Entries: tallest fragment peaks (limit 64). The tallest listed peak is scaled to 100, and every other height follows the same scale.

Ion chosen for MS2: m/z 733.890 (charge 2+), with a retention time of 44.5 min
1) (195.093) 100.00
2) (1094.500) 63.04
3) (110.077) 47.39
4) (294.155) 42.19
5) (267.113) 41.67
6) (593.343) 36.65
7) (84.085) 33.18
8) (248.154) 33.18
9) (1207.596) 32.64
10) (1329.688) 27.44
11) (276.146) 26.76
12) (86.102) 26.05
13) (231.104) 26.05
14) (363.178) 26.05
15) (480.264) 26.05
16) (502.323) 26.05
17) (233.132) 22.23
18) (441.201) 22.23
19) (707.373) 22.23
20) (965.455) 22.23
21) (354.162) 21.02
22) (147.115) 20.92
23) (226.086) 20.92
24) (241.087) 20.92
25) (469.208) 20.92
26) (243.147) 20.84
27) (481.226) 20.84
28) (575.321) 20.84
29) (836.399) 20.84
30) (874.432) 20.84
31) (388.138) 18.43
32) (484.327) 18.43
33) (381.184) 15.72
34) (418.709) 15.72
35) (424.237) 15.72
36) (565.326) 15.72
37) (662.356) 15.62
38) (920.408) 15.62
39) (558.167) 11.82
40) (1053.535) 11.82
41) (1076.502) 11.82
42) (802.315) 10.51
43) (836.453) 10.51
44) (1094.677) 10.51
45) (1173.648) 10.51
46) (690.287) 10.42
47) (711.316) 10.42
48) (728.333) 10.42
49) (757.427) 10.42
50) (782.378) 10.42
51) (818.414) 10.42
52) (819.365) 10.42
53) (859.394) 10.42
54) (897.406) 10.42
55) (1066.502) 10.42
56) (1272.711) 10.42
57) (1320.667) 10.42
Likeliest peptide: HGVSVLNEEELLK (99%)
PTMs: none
Calculated mass: 1465.7777 Da
Intensity explained: 53%
Bonds covered: 12 of 12
Order not shown by the fragments: none
Identified fragments: y1 at 147.115, y4 at 502.323, y7 at 874.432, y10 at 1173.648, y11 at 1272.711, y12 at 1329.688, b2 at 195.093, b3 at 294.155, b4 at 381.184, b5 at 480.264, b6 at 593.343, b7 at 707.373, b8 at 836.453, b8(2+) at 418.709, b9 at 965.455, b10 at 1094.500, b11 at 1207.596, b12 at 1320.667, y4-H2O at 484.327, b3-H2O at 276.146, b4-H2O at 363.178, b6-H2O at 575.321, b8-H2O at 818.414, b10-H2O at 1076.502, a10 at 1066.502, int EEE at 388.138

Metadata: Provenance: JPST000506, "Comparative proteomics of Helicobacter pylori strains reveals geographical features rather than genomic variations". Sample conditions: organism: Helicobacter pylori. Enzyme: trypsin.